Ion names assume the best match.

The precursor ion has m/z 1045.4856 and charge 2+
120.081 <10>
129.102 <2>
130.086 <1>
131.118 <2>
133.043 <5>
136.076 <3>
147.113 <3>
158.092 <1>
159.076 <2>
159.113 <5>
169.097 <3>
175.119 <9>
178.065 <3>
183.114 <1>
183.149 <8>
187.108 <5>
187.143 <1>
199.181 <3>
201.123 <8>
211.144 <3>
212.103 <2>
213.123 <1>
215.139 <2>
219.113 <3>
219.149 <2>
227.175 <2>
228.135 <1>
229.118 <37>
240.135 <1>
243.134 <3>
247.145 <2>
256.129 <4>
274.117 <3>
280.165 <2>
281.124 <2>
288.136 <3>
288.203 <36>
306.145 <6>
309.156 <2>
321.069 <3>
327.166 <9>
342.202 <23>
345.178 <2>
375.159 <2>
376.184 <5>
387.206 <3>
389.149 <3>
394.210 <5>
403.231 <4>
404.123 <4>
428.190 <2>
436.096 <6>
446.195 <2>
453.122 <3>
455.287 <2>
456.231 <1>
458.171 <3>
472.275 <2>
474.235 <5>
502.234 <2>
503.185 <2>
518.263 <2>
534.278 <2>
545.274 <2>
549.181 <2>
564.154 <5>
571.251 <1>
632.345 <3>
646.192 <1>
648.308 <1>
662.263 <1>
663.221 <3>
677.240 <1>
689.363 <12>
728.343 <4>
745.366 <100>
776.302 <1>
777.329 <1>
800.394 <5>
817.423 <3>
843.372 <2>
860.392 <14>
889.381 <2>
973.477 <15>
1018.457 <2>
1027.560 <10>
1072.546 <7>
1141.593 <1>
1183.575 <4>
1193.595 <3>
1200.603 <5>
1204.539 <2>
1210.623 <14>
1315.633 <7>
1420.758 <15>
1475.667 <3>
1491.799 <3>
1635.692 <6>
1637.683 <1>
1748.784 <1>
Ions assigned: 175.119 is y1; 288.203 is y2; 403.231 is y3; 648.308 is y5; 745.366 is y6; 860.392 is y7; 973.477 is y8; 1072.546 is y9; 1200.603 is y10; 1315.633 is y11; 1475.667 is y12; 1635.692 is y13; 1748.784 is y14; 229.118 is b2; 342.202 is b3; 455.287 is b4; 158.092 is y1-NH3; 728.343 is y6-NH3; 843.372 is y7-NH3; 1183.575 is y10-NH3; 201.123 is a2; 199.181 is internal-LL-CO; 212.103 is internal-PN; 215.139 is internal-EL-CO; 227.175 is internal-LL; 228.135 is internal-QV; 243.134 is internal-EL; 321.069 is internal-C[+57.0215]C[+57.0215]; 387.206 is internal-LLC[+57.0215]; 404.123 is internal-C[+57.0215]DQ; 436.096 is internal-C[+57.0215]C[+57.0215]D; 458.171 is internal-DPNM; 549.181 is internal-LC[+57.0215]C[+57.0215]D; 564.154 is internal-C[+57.0215]C[+57.0215]DQ; 571.251 is internal-PNMDL; 133.043 is imm. C(cam)
Proposed sequence: VELLC[+57.0215]C[+57.0215]DQVLDPNMDLR [secure]
Mods: carbamidomethylation on C5 and carbamidomethylation on C6
Elemental formula: C86H144N24O30S3
Precursor mass error: -3.6 ppm
Intensity explained: 60%
Bond coverage: 14 of 16
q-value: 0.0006

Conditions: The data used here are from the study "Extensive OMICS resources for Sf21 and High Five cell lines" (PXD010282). The study covers Spodoptera frugiperda and Trichoplusia ni. Experimental condition: strain: Sf21; material: cells; extract: tryptic peptides, high pH reversed-phase prefractionated; method: MaxQuant Andromeda peak list, HCD FTMS. Enzyme: trypsin. Peaks come from MaxQuant's processed lists, in which most multiply charged fragments are given as 1+.